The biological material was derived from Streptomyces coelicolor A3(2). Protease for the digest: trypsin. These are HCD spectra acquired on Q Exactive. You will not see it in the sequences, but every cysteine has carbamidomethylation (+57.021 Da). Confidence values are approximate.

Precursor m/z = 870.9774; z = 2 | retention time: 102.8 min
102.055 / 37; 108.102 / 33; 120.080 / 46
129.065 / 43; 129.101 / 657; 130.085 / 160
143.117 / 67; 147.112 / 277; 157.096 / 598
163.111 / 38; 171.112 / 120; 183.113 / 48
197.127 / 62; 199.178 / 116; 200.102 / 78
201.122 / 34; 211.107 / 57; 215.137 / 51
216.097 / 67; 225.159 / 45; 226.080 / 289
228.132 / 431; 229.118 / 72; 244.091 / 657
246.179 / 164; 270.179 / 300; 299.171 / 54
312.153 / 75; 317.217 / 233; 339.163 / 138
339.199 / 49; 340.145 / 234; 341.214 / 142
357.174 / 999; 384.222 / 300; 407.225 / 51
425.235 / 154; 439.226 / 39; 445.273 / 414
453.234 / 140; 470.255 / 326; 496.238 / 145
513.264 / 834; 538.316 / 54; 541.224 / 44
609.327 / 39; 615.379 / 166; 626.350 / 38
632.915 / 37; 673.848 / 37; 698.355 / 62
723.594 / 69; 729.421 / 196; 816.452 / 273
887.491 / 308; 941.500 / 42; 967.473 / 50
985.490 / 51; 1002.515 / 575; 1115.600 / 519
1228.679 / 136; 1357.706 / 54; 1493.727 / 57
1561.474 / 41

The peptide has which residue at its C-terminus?
That is lysine (K).

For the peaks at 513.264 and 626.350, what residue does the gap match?
The two peaks differ by 113.086; this matches leucine or isoleucine (L/I), residue mass 113.084.

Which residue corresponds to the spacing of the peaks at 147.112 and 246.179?
Observed difference: 99.067. Matching residue: valine (V). Residue mass: 99.068.

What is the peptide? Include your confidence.
[+43.0058]-LLNELLDASNGLGAAVK
Probability: 85%

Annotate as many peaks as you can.
147.11 y(1), 246.18 y(2), 317.22 y(3), 445.27 y(5), 615.38 y(7), 729.42 y(8), 816.45 y(9), 887.49 y(10), 1002.52 y(11), 1115.60 y(12), 1228.68 y(13), 157.10 b(1), 270.18 b(2), 384.22 b(3), 513.26 b(4), 626.35 b(5), 130.09 y(1)-NH3, 985.49 y(11)-NH3, 496.24 b(4)-NH3, 609.33 b(5)-NH3, 129.10 a(1), 129.07 int. GA, 143.12 int. GL-CO, 171.11 int. GL, 200.10 int. GAA, 201.12 int. LD-CO, 216.10 int. NE-CO, 226.08 int. NE-H2O, 228.13 int. LN, 229.12 int. LD, 244.09 int. NE, 299.17 int. GLGA, 339.16 int. LNE-H2O, 357.17 int. LNE, 470.26 int. LNEL, 102.06 imm(E)

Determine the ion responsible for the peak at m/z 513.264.
The peak at m/z 513.264 is assigned to b(4), which represents the first 4 residues (LLNE), charge 1+.

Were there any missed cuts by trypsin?
Missed cleavages: none.

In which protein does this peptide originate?
Small ribosomal subunit protein uS7 (rspG, Q9L0K4), residues 120 to 136.

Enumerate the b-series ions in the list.
b1, b2, b3, b4 and b5.